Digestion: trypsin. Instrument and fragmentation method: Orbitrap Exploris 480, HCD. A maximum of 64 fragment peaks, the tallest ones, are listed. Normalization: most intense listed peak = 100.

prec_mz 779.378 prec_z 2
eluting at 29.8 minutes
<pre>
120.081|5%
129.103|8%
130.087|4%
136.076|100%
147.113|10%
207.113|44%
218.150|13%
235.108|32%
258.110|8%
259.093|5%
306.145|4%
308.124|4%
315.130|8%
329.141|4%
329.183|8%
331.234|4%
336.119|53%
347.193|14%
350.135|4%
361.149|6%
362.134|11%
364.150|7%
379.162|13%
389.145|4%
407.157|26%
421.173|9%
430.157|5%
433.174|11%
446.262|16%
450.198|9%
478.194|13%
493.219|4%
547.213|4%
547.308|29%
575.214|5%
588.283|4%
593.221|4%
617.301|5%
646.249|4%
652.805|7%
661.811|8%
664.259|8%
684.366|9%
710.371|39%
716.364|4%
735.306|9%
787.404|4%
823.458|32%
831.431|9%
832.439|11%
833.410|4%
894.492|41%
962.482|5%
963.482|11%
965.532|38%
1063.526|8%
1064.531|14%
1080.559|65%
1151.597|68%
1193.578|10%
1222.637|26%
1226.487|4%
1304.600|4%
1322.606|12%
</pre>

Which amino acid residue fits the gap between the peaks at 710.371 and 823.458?
The difference is 113.087, which corresponds to leucine or isoleucine (L/I), residue mass 113.084.

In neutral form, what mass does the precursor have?
1556.741 Da. Working: subtract the proton mass 1.00728 from the m/z, then multiply by 2.

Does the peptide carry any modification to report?
No reportable modification.

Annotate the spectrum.
147.113 (y1) | 218.150 (y2) | 347.193 (y3) | 446.262 (y4) | 547.308 (y5) | 710.371 (y6) | 823.458 (y7) | 894.492 (y8) | 965.532 (y9) | 1080.559 (y10) | 1151.597 (y11) | 1222.637 (y12) | 336.119 (b3) | 407.157 (b4) | 478.194 (b5) | 593.221 (b6) | 664.259 (b7) | 129.103 (y1-H2O) | 130.087 (y1-NH3) | 329.183 (y3-H2O) | 1063.526 (y10-NH3) | 389.145 (b4-H2O) | 575.214 (b6-H2O) | 646.249 (b7-H2O) | 308.124 (a3) | 379.162 (a4) | 450.198 (a5) | 258.110 (internal AAD) | 306.145 (internal YAA) | 350.135 (internal DYA) | 421.173 (internal DYAA) | 136.076 (Y immonium)

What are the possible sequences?
GDYAADAALYTVEAK
Confidence: 99%
Probable second peptide in the scan: SFEETMFHTDLAK (2+, m/z 778.36): 235.108 (b2) | 331.234 (y3) | 364.150 (b3) | 684.366 (y6) | 962.482 (y8)